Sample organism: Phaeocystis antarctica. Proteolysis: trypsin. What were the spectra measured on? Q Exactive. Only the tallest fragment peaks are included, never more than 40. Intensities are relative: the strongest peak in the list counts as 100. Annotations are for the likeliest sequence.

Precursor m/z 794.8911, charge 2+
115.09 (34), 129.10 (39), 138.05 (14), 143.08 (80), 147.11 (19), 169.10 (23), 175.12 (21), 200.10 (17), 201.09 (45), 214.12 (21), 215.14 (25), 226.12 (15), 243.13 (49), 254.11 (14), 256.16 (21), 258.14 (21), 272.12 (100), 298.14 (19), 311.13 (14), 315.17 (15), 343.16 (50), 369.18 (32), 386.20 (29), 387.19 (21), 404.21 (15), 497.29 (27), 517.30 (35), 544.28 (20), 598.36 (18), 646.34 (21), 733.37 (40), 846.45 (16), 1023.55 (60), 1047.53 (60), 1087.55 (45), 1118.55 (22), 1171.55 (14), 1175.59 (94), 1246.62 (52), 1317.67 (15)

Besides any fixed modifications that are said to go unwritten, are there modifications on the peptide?
None.

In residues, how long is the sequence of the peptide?
16 residues long.

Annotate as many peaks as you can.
[(272.12, "b3"), (1175.59, "y11"), (143.08, "b2"), (1047.53, "y9"), (1246.62, "y12"), (343.16, "b4"), (243.13, "int. EL"), (201.09, "int. AE"), (733.37, "y6"), (129.10, "y1-H2O"), (517.30, "y4"), (115.09, "a2"), (386.20, "y3-H2O"), (215.14, "int. EL-CO"), (646.34, "y5"), (387.19, "y3-NH3"), (258.14, "y2-H2O"), (147.11, "y1"), (200.10, "int. AAG"), (846.45, "y7"), (404.21, "y3"), (315.17, "a4"), (254.11, "b3-H2O")]

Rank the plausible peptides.
1. AAEAAGASNLSELQEK (99%)

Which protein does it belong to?
WHEP-TRS domain-containing protein (PANT1444_LOCUS9028, A0A7S0EIF8), residues 40 to 55; number of other genes with the same peptide: 1.

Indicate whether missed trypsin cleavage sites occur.
Zero missed sites.